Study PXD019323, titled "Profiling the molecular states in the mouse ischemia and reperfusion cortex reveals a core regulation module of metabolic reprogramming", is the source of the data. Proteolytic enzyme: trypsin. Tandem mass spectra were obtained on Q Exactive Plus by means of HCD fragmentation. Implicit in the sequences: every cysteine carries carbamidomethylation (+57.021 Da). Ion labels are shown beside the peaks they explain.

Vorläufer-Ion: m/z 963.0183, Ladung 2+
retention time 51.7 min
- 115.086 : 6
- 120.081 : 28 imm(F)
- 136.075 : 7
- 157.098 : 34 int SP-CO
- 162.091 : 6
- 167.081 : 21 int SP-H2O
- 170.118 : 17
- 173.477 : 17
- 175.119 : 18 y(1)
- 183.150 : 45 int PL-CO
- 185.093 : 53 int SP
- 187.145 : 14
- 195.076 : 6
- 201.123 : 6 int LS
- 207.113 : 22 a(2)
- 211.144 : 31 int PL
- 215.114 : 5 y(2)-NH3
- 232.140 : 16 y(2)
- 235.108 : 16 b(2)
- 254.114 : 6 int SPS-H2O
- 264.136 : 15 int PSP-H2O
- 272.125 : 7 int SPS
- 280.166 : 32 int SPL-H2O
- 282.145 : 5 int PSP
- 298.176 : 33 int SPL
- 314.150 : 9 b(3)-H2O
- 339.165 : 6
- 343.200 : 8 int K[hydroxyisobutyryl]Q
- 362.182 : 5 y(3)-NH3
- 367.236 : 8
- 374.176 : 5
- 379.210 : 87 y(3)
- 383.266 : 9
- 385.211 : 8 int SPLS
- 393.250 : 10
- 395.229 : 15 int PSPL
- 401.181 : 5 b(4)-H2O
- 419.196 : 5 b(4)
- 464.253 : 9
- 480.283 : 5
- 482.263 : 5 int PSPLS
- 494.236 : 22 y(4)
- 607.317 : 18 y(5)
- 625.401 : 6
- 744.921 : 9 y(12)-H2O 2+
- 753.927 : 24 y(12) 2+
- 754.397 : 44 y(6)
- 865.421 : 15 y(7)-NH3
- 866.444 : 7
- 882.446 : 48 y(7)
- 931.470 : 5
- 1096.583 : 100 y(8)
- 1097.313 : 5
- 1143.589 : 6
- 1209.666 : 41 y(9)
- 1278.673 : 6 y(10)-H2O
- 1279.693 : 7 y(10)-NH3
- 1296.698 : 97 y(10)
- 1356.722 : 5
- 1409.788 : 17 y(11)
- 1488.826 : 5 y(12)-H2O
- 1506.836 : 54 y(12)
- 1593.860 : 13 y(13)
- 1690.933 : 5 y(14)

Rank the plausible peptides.
1) FSPSPLSIK[hydroxyisobutyryl]QFLDFGR (fairly confident, 90%)

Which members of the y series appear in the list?
y1, y2, y3, y4, y5, y6, y7, y8, y9, y10, y11, y12, y13 and y14.

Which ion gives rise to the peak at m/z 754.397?
m/z 754.397 is identified as y(6), representing the last 6 residues (FLDFGR), charge 1+.